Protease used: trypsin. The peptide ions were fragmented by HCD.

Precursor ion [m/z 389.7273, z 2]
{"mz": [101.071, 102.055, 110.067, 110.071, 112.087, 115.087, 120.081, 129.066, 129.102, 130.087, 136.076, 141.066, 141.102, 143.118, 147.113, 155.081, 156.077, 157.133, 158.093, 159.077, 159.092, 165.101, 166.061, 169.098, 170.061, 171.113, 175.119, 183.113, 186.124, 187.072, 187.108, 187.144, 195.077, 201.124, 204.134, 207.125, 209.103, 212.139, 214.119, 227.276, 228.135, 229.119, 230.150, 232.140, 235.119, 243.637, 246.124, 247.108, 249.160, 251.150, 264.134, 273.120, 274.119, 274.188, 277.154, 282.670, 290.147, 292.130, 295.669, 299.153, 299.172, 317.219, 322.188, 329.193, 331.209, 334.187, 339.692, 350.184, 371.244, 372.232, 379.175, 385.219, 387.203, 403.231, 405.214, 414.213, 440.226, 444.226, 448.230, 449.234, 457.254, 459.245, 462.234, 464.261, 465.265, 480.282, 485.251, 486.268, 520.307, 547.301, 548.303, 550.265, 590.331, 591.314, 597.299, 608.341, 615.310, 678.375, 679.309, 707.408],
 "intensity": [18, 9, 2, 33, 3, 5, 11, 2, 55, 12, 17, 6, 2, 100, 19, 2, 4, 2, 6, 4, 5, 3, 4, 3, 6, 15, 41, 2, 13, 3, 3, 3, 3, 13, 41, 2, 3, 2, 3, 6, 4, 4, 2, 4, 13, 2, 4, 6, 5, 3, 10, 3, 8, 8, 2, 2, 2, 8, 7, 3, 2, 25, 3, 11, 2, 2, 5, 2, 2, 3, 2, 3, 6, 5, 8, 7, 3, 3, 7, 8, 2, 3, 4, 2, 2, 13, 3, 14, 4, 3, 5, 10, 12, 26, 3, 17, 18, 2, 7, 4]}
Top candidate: AVQYLGK
Confidence: secure, 99%
Other candidates: n/a
PTMs: none | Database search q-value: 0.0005 | Order taken from the database: none
Peak identities:
mz,ion
101.071,imm(Q)
129.102,y1-H2O
130.087,y1-NH3
136.076,imm(Y)
143.118,a2
147.113,y1
171.113,b2
186.124,y2-H2O
187.108,y2-NH3
204.134,y2
299.172,b3
317.219,y3
405.214,int. QYL
444.226,b4-H2O
462.234,b4
480.282,y4
591.314,y5-NH3
608.341,y5
615.310,b6-NH3
707.408,y6